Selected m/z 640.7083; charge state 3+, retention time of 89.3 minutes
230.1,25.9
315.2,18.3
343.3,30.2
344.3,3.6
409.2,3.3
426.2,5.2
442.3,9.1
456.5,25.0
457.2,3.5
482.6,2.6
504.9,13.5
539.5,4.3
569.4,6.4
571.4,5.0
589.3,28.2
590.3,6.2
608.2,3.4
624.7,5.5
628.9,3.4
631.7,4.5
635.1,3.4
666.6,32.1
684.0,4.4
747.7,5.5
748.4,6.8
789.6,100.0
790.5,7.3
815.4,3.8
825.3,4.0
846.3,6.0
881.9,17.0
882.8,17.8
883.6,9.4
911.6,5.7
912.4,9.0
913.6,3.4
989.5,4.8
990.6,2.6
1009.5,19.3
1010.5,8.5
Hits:
#1 [+229.1629]-IPNK[+229.1629]PPPEYPGPR [confident]
Calculated mass: 1919.1035 Da
Backbone bonds with an ion: 7 of 12
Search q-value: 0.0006
Protein: Tyrosine-protein phosphatase non-receptor type 14 (PTPN14, Q15678)
Residues: 744-756
Neutral mass: 1919.103 Da
Assigned peaks: 315.2 is a1; 343.3 is b1; 409.2 is y4-NH3; 426.2 is y4; 456.5 is b4^2 or y10^3; 504.9 is b5^2; 589.3 is y5; 590.3 is y5+i; 666.6 is b8^2; 684.0 is y10^2; 789.6 is y12^2; 815.4 is y7; 911.6 is b4; 912.4 is y8; 913.6 is y8+i; 1009.5 is y9; 1010.5 is y9+i

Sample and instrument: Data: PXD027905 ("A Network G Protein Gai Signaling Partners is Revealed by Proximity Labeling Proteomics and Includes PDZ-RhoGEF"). The sample derives from Homo sapiens. The study used BioID2 proximity labeling in intact cells to find proteins that selectively interact with the GTP-bound (active) form of Gαi1. Biotinylated proteins from cells expressing BioID2-tagged Gαi1 constructs, including a constitutively active mutant, were compared by TMT 10-plex quantitative proteomics. All conditions are multiplexed in one pooled, fractionated sample. For digestion, trypsin was used. Fragmentation by CID; spectra measured on Orbitrap Fusion. Low-resolution MS/MS; allow 0.5 m/z on fragment masses.